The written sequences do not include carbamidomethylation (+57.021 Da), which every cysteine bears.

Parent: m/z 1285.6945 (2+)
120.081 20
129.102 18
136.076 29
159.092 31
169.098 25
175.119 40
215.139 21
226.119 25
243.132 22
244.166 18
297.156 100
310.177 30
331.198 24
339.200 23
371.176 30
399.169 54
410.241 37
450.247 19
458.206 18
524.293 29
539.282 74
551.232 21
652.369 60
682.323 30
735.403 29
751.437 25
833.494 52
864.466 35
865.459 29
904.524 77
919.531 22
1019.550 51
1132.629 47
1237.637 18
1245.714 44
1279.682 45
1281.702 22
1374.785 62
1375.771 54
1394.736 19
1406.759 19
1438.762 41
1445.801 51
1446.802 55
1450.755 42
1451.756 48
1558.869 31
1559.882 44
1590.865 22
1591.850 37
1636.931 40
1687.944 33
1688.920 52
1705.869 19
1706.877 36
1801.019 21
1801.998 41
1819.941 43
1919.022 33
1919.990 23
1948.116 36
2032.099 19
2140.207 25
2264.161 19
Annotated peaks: {"imm. F": 120.08, "y1": 175.12, "PQL internal": 339.20, "y4": 524.29, "y7": 833.49, "b9-H2O": 864.47, "b9-NH3": 865.46, "y8": 904.52, "y9": 1019.55, "y10": 1132.63, "y11": 1245.71, "y12": 1374.79, "y13": 1445.80, "y13+i": 1446.80, "y14": 1558.87, "y14+i": 1559.88, "y15": 1687.94, "y16": 1801.02}
Putative IDs:
* ASNASPQLLELAELLDAPVITTFR selected as M+1 [0.60]
* ASNASPQ[+0.9840]LLELAELLDAPVITTFR [0.05]
The extra dalton could be deamidation or an isotope peak.

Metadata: Sample details: organism: Metallosphaera javensis; material: whole cells; treatment: none (host monoculture). Proteins were subjected to digestion with trypsin. Data were collected with HCD fragmentation on Orbitrap Exploris 480.